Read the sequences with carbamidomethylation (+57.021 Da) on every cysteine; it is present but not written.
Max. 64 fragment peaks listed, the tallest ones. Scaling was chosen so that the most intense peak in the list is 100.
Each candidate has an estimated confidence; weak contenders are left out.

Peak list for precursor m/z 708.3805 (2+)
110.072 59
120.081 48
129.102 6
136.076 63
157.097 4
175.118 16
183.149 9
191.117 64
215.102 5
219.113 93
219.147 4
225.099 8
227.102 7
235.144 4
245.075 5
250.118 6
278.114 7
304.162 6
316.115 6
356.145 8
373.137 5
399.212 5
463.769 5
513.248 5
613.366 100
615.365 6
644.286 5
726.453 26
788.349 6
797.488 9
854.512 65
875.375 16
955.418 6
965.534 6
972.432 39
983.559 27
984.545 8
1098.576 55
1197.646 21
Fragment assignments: 175.118 = y(1) +R; 304.162 = y(2) +E; 613.366 = y(5) +PLV; 726.453 = y(6) +I; 797.488 = y(7) +A; 854.512 = y(8) +G; 983.559 = y(9) +E; 1098.576 = y(10) +D; 1197.646 = y(11) +V; 219.113 = b(2) +AF; 965.534 = y(9)-H2O; 191.117 = a(2); 215.102 = int VD; 245.075 = int DE; 373.137 = int DEGA; 120.081 = immonium F
Putative peptide: AFVDEGAIPLVER (prob. 0.99)
Chemical formula: C64H102N16O20; Calculated mass: 1414.7456 Da; Mass error: +0.6 ppm; Backbone bonds with an ion: 9 of 12; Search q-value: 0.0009; Measured neutral mass: 1414.746 Da; Order not shown by the fragments: A1-F2, P9-V11

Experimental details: The proteins packaged in purified particles of medusavirus, a large DNA virus from hot spring water that infects Acanthamoeba, were identified. A single shotgun proteomics run of the purified virions was acquired. Virions purified by sucrose gradient, lysed in 0.5% SDS at 65°C, TCA precipitated, reduced with DTT, alkylated with iodoacetamide, trypsin digested; nanoLC-MS/MS on EASY-nLC 1200 with Q Exactive Plus, Mascot search. The digesting enzyme was trypsin. Instrument used: Q Exactive Plus.